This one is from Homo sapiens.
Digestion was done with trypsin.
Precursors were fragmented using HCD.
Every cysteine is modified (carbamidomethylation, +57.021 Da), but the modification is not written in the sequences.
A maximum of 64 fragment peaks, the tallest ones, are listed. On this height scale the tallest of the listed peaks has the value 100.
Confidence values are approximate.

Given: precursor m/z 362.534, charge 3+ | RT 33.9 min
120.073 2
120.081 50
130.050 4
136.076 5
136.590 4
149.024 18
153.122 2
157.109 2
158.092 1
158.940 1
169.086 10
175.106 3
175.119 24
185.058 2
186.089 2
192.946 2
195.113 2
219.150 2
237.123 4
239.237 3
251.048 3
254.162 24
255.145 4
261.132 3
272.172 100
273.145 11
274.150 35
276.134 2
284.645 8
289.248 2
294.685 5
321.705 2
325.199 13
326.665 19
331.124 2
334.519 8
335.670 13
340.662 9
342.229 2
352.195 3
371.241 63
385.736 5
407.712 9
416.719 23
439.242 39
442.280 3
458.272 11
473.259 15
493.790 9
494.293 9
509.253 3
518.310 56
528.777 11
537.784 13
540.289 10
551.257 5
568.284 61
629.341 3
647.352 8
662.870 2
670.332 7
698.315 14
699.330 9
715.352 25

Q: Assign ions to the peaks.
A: {"175.119": "y1 +R", "272.172": "y2 +P", "136.590": "y2²⁺", "371.241": "y3 +V", "518.310": "y4 +F", "647.352": "y5 +Q(deam)", "416.719": "y7²⁺ +AN", "254.162": "b2 +RP", "325.199": "b3 +A", "439.242": "b4 +N", "568.284": "b5 +Q(deam)", "284.645": "b5²⁺", "715.352": "b6 +F", "407.712": "b7²⁺ +V", "157.109": "y1-H2O", "158.092": "y1-NH3", "255.145": "y2-NH3", "551.257": "b5-NH3", "276.134": "b5-NH3²⁺", "540.289": "a5", "186.089": "internal AN", "120.081": "Imm-F"}

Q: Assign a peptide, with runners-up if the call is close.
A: RPANQ(deam)FVPR [near certain]

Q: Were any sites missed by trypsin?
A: Zero.

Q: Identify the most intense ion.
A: m/z 272.172, ion y2, the last 2 residues (PR), charge 1+.

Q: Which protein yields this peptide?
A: Casein kinase II subunit beta (CSNK2B, P67870), residues 178 to 186.